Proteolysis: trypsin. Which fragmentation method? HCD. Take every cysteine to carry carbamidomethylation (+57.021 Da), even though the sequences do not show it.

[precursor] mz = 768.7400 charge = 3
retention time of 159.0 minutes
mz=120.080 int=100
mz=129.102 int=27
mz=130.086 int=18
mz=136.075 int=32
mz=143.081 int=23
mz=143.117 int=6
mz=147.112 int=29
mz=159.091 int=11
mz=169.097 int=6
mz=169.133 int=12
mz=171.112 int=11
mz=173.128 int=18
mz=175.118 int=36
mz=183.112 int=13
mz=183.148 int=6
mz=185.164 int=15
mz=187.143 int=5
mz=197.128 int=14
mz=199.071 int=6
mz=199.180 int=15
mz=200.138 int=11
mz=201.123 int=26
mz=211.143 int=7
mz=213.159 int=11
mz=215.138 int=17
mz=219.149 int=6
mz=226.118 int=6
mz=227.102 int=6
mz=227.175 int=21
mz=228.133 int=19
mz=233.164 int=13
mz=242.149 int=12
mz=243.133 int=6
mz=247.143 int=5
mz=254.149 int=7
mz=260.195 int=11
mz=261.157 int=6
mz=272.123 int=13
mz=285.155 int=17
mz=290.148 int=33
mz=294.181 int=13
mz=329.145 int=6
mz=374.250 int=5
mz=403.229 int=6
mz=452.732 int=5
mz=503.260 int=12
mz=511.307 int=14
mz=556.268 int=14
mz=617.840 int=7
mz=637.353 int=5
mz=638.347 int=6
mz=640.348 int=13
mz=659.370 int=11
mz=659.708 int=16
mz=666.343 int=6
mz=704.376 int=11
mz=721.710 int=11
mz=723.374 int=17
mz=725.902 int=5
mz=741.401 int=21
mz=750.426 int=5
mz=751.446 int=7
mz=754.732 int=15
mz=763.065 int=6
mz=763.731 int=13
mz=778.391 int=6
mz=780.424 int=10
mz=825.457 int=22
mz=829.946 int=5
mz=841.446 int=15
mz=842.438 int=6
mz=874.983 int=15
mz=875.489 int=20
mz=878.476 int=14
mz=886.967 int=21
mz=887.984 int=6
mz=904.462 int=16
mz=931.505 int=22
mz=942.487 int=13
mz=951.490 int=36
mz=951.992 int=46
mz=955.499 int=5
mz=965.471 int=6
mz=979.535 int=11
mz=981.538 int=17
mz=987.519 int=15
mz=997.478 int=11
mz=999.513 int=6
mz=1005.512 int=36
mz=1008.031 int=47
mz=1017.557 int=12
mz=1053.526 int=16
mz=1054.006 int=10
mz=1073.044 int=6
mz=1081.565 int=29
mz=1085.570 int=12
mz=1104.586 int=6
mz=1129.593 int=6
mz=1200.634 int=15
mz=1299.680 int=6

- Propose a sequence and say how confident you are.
  [Carbamyl]-VFLENVIRDAVTYTEHAKR
Match probability: 99%

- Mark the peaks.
    120.080 imm F
  136.075 imm Y
  143.081 b1
  143.117 internal-AV-CO
  171.112 internal-AV
  173.128 internal-VT-CO
  175.118 y1
  183.112 internal-VT-H2O
  185.164 internal-VI-CO
  200.138 internal-AK
  201.123 internal-VT
  213.159 internal-VI
  215.138 internal-LE-CO
  233.164 internal-FL-CO
  243.133 internal-LE
  261.157 internal-FL
  290.148 b2
  374.250 y3
  403.229 b3
  452.732 y7++
  503.260 y8++
  511.307 y4
  640.348 y5
  741.401 y6
  763.065 precursor-NH3+++
  780.424 y13++
  829.946 y14++
  841.446 b7-NH3
  886.967 y15++
  904.462 y7
  942.487 y16-H2O++
  951.490 y16++
  951.992 y16++ iso1
  999.513 y17-NH3++
  1005.512 y8
  1008.031 y17++
  1073.044 y18-NH3++
  1081.565 y18++
  1104.586 y9
  1129.593 b9
  1200.634 b10

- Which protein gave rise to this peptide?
  Histone H4 (H4C1, P62805), residues 61 to 79.

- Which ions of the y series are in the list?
  y1, y3, y4, y5, y6, y7, y8, y9, y13, y14, y15, y16, y17 and y18.

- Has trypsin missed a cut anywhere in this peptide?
  Yes: after R8 and K18 (2 in all).